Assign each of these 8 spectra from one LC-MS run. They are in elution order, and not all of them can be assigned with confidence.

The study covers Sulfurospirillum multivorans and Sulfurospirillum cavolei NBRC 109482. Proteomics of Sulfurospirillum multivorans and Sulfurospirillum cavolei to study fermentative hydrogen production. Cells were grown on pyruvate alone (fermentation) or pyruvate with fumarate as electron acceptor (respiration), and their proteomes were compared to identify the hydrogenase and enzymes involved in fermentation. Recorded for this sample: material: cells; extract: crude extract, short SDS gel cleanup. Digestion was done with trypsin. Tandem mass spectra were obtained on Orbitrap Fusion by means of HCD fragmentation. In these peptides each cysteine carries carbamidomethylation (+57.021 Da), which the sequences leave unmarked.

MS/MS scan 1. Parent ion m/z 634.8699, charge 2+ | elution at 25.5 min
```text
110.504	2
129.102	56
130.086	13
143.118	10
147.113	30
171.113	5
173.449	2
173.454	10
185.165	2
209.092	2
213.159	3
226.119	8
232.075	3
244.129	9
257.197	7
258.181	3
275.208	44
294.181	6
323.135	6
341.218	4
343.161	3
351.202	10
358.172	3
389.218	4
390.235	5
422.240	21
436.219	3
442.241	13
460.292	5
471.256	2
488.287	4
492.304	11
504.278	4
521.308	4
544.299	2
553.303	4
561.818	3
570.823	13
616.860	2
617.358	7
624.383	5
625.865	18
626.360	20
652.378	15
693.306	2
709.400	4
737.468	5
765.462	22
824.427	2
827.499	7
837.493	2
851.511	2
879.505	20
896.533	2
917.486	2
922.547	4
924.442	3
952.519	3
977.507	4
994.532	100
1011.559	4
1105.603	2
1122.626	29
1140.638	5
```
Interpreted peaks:
129.102,y1-H2O
130.086,y1-NH3
143.118,a2
147.113,y1
171.113,b2
244.129,int DK
257.197,y2-H2O
258.181,y2-NH3
275.208,y2
341.218,int ILN
343.161,int LND
358.172,int NDK
390.235,y3
442.241,b4
471.256,int LNDK
492.304,y8^2+
504.278,y4
553.303,b10-NH3^2+
561.818,b10^2+
617.358,y5
624.383,a6
625.865,parent-H2O^2+
626.360,parent-NH3^2+
652.378,b6
737.468,a7
765.462,b7
827.499,y7
851.511,a8
879.505,b8
977.507,b9-NH3
994.532,b9
1105.603,b10-NH3
1122.626,b10
Candidate sequences: {"GLDRPILNDKK": 0.99}
Share of listed intensity explained: 77% | Bond coverage: 8 of 10 | Peptide ends: one end was not made by the enzyme | Residues the ladder does not order: G1-L2, P5-I6

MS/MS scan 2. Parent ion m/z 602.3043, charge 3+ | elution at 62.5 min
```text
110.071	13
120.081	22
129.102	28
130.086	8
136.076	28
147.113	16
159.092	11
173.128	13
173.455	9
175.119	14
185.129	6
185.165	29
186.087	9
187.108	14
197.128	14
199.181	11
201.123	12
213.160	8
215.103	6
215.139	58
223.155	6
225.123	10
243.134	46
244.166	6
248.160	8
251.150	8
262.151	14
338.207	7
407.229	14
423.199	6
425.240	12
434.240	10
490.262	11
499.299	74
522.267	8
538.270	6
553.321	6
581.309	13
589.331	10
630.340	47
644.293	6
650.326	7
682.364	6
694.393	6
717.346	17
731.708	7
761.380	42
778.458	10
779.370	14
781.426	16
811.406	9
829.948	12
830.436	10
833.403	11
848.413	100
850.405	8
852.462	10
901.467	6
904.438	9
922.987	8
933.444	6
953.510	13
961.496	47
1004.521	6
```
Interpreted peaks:
110.071,H immonium
120.081,F immonium
129.102,y1-H2O
130.086,y1-NH3
147.113,y1
159.092,W immonium
187.108,a2
215.103,b2
248.160,y2
423.199,b4
434.240,y3
522.267,b5
581.309,y4
650.326,b6
694.393,y5
779.370,b7
781.426,y6
850.405,b8
852.462,y7
933.444,b9-H2O
953.510,y8
Candidate sequences: {"DVAHVQEATASLFWTK picked at isotope +2": 0.90}
Share of listed intensity explained: 23% | Bond coverage: 13 of 15 | Residues the ladder does not order: D1-V2, A3-H4

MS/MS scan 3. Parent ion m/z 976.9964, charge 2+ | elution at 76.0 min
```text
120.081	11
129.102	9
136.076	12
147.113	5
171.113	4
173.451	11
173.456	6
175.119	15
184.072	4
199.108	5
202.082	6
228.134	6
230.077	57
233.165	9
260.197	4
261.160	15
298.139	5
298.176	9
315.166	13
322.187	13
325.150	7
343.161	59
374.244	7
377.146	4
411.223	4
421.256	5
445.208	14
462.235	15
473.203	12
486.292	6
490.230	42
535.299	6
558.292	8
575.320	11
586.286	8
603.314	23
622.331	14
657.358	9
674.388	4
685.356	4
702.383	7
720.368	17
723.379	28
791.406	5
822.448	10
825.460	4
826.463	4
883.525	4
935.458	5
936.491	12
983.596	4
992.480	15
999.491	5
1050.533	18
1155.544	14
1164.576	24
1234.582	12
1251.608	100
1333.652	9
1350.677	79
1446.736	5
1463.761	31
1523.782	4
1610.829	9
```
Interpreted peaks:
120.081,F immonium
175.119,y1
202.082,a2
230.077,b2
233.165,int LF-CO
261.160,int LF
315.166,a3
322.187,y2
325.150,b3-H2O
343.161,b3
374.244,int LFI
421.256,y3
462.235,a4
473.203,b4-NH3
490.230,b4
535.299,y4
575.320,a5
586.286,b5-NH3
603.314,b5
622.331,y5
674.388,a6
685.356,b6-NH3
702.383,b6
723.379,y6
822.448,y7
936.491,y8
999.491,b9-H2O
1050.533,y9
1164.576,y10
1234.582,y11-NH3
1251.608,y11
1333.652,y12-NH3
1350.677,y12
1446.736,y13-NH3
1463.761,y13
1610.829,y14
Candidate sequences: {"NN[+0.9840]LFIVSNNNVTSNVFR": 0.95}
Share of listed intensity explained: 78% | Bond coverage: 15 of 16 | Residues the ladder does not order: N1-N2

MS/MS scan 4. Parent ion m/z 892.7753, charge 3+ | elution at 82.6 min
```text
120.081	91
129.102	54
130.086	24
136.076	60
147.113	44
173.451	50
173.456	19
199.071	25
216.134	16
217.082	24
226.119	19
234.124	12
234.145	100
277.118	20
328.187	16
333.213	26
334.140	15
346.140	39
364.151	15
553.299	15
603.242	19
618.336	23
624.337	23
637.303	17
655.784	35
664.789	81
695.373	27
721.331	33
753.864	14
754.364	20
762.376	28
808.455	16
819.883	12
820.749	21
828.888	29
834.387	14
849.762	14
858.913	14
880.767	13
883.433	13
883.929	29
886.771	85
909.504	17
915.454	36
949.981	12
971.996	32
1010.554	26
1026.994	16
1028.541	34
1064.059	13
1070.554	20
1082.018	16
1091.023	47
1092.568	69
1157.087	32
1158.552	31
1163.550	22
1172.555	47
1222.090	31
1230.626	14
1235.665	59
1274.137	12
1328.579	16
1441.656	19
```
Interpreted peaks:
120.081,F immonium
129.102,y1-H2O
130.086,y1-NH3
136.076,Y immonium
147.113,y1
199.071,b2-H2O
216.134,y2-H2O
217.082,b2
226.119,int PQ
234.145,y2
277.118,int FE
333.213,y3
334.140,int FEG
346.140,b3-H2O
364.151,b3
553.299,y5
603.242,b6-H2O
618.336,y12^2+
624.337,y6
695.373,y7
808.455,y8
820.749,y23^3+
849.762,y24^3+
858.913,y16^2+
886.771,parent-H2O^3+
909.504,y9
915.454,y17^2+
971.996,y18^2+
1010.554,y10
1028.541,y19^2+
1064.059,y20^2+
1092.568,y21^2+
1157.087,y22^2+
1230.626,y23^2+
1235.665,y12
1274.137,y24^2+
1328.579,b12
1441.656,b13
Candidate sequences: {"ESFEGALLLNTDLPQTTLAAGYVSK + a calcium ion in place of two protons (+37.947 Da) (site open)": 0.90}

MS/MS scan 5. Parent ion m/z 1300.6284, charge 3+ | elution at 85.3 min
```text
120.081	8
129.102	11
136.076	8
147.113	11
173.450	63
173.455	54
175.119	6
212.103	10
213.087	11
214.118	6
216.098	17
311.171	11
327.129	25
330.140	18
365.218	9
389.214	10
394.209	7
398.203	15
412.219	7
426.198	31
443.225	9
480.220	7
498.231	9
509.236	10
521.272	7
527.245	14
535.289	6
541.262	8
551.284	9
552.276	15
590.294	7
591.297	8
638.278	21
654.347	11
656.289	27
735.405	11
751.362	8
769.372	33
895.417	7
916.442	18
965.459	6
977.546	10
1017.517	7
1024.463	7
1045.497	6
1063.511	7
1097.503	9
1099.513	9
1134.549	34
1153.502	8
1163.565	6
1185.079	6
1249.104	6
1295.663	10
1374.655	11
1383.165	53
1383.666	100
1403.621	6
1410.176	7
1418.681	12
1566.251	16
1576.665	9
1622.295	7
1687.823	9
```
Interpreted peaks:
120.081,F immonium
129.102,y1-H2O
136.076,Y immonium
147.113,y1
212.103,int PN
213.087,b2
214.118,int NV
311.171,int PNV
327.129,b3
365.218,y3
398.203,a4
412.219,int PNVT
426.198,b4
443.225,int QNVT
498.231,int PGNGAT
509.236,b5-H2O
527.245,b5
541.262,int PNVTE
551.284,y5
638.278,b6-H2O
654.347,int PNVTEI
656.289,b6
735.405,y7
751.362,b7-H2O
769.372,b7
916.442,b8
965.459,y17^2+
1045.497,b9-H2O
1063.511,b9
1134.549,b10
1185.079,y21^2+
1249.104,y23^2+
1374.655,y26-NH3^2+
1383.165,y26^2+
1383.666,y26^2+ 13C
1410.176,y27-NH3^2+
1418.681,y27^2+
1622.295,y30^2+
Candidate sequences: {"DPNVTEIFFAPGNGATPQLGQNVTCKDYEALADFAK picked at isotope +1": 0.90}
Share of listed intensity explained: 64% | Bond coverage: 16 of 35 | Residues the ladder does not order: D1-P2, P11-N13, G14-A15, T16-L19, G20-E29, A30-L31, A32-D33, F34-A35

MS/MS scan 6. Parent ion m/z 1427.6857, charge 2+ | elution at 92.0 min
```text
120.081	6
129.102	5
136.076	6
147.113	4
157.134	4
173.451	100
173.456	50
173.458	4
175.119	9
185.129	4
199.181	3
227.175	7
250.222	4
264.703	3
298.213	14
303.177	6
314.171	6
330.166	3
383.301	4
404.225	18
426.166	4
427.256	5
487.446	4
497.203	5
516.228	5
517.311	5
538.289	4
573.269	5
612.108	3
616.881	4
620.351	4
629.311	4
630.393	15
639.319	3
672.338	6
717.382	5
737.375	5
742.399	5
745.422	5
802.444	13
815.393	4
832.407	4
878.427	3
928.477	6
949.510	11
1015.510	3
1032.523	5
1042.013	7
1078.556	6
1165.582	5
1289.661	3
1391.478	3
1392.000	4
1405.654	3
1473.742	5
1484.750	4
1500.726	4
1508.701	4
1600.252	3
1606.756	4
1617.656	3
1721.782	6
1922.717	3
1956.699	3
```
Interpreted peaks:
120.081,F immonium
129.102,y1-H2O
147.113,y1
157.134,a2
185.129,b2
573.269,b5
672.338,b6
717.382,y6
832.407,y7
1032.523,y9
1289.661,y12
Candidate sequences: {"AIVCEVLDEMFKEGSISLDNDEIVK picked at isotope +1": 0.85}
Share of listed intensity explained: 11% | Bond coverage: 8 of 24 | Residues the ladder does not order: A1-I2, V3-E5, L7-E13, G14-I16, S17-L18, N20-V24

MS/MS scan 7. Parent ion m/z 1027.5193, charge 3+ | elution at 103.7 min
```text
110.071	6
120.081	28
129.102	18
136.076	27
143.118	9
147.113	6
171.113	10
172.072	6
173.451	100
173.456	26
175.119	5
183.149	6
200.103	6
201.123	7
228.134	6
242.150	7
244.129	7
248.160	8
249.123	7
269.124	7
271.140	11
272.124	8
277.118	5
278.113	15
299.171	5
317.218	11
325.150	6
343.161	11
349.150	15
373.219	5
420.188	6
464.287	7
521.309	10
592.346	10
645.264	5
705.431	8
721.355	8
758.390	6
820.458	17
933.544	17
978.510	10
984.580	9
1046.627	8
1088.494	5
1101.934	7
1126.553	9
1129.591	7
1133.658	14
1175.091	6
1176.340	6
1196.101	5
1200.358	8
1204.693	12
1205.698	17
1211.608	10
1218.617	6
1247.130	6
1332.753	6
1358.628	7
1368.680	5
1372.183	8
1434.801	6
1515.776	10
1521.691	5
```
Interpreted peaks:
120.081,F immonium
129.102,y1-H2O
136.076,Y immonium
147.113,y1
200.103,int AAG
228.134,int GIG
242.150,int AGI
278.113,b2
299.171,int GLQ
317.218,y3
349.150,b3
420.188,b4
464.287,y4
521.309,y5
592.346,y6
645.264,b7-NH3
705.431,y7
820.458,y8
933.544,y9
1046.627,y10
1133.658,y11
1204.693,y12
1205.698,y12 13C
1332.753,y13
Candidate sequences: {"YNAAGNAGIGYDGGM[+15.9949]FGLQASLIDLAGFGLK picked at isotope +3": 0.85}
Share of listed intensity explained: 41% | Bond coverage: 15 of 30 | Residues the ladder does not order: Y1-N2, G5-L18, G29-L30

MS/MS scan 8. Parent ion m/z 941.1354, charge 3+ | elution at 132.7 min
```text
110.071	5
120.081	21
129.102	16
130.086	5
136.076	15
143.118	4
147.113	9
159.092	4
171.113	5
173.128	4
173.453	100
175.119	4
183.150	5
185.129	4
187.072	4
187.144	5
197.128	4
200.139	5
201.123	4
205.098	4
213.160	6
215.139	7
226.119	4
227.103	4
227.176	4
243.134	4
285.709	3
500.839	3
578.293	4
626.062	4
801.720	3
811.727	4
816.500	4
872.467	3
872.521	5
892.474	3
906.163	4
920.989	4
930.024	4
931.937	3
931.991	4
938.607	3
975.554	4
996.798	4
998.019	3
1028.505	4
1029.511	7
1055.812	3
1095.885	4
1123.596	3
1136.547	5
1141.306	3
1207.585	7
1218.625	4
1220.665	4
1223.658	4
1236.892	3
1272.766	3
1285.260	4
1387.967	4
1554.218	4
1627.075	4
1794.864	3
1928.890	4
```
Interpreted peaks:
120.081,F immonium
129.102,y1-H2O
130.086,y1-NH3
147.113,y1
892.474,y8
1136.547,y10
1207.585,y11
Candidate sequences: {"AEIEANGGVAAVIGFDVADEEAFVEGIK picked at isotope +1": 0.30, "AEIEAN[+0.9840]GGVAAVIGFDVADEEAFVEGIK": 0.30}
Deamidation and a 13C precursor both add about 1 Da.